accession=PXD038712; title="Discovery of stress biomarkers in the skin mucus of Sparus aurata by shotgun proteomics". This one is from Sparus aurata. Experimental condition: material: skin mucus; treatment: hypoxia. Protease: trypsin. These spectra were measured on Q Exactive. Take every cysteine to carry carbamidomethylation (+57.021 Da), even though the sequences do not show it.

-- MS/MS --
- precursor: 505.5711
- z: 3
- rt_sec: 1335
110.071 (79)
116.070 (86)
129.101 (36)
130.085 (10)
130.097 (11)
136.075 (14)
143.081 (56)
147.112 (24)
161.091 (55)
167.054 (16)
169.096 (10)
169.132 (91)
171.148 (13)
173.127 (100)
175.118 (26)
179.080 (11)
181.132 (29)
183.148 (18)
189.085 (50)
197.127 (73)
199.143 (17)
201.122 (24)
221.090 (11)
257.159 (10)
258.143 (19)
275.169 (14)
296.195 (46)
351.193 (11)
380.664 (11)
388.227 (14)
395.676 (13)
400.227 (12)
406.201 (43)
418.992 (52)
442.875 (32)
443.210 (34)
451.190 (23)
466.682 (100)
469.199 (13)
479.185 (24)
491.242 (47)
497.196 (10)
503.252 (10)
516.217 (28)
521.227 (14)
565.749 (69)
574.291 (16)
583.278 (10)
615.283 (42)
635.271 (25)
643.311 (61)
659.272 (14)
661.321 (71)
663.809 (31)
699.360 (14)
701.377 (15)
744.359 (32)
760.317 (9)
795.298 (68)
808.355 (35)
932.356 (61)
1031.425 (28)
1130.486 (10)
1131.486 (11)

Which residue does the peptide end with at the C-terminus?
It is arginine (R).

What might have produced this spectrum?
STPVVVHCNDGSSR (0.99)

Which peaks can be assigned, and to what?
110.071 [imm H]; 161.091 [a2]; 175.118 [y1]; 189.085 [b2]; 258.143 [a3]; 296.195 [int(PVV)]; 406.201 [y4]; 442.875 [y12 3+]; 443.210 [y12 3+ isotope]; 466.682 [y8 2+]; 516.217 [y9 2+]; 521.227 [y5]; 565.749 [y10 2+]; 615.283 [y11 2+]; 635.271 [y6]; 663.809 [y12 2+]; 795.298 [y7]; 932.356 [y8]; 1031.425 [y9]; 1130.486 [y10]; 1131.486 [y10 isotope]